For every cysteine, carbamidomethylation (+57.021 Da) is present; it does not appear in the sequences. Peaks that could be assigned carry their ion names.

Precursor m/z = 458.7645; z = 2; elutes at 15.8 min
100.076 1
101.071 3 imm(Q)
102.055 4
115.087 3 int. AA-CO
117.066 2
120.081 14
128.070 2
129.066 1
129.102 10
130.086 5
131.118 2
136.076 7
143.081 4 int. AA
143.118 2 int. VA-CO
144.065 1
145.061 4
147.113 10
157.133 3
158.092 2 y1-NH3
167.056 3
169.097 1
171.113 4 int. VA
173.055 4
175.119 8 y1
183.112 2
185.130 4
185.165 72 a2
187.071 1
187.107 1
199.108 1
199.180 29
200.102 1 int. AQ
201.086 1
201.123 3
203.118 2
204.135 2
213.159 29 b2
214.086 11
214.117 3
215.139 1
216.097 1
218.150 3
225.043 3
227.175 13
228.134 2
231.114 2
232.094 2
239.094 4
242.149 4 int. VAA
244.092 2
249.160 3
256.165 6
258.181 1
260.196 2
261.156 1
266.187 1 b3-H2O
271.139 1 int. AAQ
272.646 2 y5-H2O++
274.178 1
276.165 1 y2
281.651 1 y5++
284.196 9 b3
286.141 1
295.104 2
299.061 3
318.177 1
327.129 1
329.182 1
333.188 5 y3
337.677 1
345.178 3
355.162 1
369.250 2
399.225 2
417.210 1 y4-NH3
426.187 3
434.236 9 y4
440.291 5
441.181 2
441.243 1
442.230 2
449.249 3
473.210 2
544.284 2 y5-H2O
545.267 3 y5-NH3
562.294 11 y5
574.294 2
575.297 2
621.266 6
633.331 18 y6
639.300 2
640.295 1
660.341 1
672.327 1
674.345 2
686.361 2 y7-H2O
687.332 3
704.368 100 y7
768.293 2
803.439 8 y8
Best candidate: LVAAQTGTR
Posterior probability: 99%
Lower-ranked matches: none
PTMs: none
Chemical formula: C38H69N13O13
Intensity explained: 56%
Bonds covered: 8 of 8
Measured neutral mass: 915.514 Da
Order not shown by the fragments: none

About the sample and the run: This one is from Marchantia polymorpha. The sample: run type: fraction series; material: thallus with rhizoids; pooled conditions: Tak-1, Tak-2, Mpfer-1, Mpmri-1; extract: strong cation exchange fractionation; fraction: SCX fraction 5. enzyme=trypsin. Instrument = Q Exactive Plus; fragmentation = HCD.